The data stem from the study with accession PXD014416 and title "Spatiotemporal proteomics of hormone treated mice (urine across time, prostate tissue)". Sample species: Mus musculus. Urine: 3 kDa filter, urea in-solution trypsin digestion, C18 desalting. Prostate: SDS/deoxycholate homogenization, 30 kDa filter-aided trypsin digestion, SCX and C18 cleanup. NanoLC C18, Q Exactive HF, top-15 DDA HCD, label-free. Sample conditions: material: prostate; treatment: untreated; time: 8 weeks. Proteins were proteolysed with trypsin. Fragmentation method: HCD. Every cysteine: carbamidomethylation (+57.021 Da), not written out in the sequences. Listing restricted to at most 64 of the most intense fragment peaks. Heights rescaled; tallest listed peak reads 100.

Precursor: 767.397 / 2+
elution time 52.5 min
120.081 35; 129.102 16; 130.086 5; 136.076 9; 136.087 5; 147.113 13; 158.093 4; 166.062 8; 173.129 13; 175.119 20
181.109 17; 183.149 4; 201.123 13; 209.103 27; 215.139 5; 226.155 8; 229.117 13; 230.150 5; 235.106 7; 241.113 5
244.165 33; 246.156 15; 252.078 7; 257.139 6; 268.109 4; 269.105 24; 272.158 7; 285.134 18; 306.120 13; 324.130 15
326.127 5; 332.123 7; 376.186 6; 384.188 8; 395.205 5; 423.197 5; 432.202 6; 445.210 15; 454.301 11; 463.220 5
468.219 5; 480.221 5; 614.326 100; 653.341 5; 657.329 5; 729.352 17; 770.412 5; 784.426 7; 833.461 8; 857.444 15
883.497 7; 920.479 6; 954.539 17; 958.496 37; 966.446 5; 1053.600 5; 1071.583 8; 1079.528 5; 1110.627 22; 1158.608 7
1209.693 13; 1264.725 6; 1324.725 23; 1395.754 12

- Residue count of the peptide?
  Number of residues: 14.

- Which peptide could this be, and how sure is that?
  LDFSITKDPAAEAR - 99%

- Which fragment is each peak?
  y1 at 175.12 | y2 at 246.16 | y6 at 614.33 | y7 at 729.35 | y8 at 857.44 | y9 at 958.50 | y10 at 1071.58 | y11 at 1158.61 | y12++ at 653.34 | b2 at 229.12 | b3 at 376.19 | b4 at 463.22 | b8 at 920.48 | y1-NH3 at 158.09 | b4-H2O at 445.21 | a2 at 201.12 | internal IT at 215.14 | internal TK at 230.15 | internal FS at 235.11 | imm. F at 120.08
Probably mixed in: HADVGVALLANAPER [z=2] - b2 at 209.10 | b3 at 324.13 | b4 at 423.20 | b5 at 480.22 | y6 at 657.33 | y7 at 770.41 | y8 at 883.50 | y9 at 954.54 | y10 at 1053.60 | y11 at 1110.63 | y12 at 1209.69 | y13 at 1324.73 | y14 at 1395.75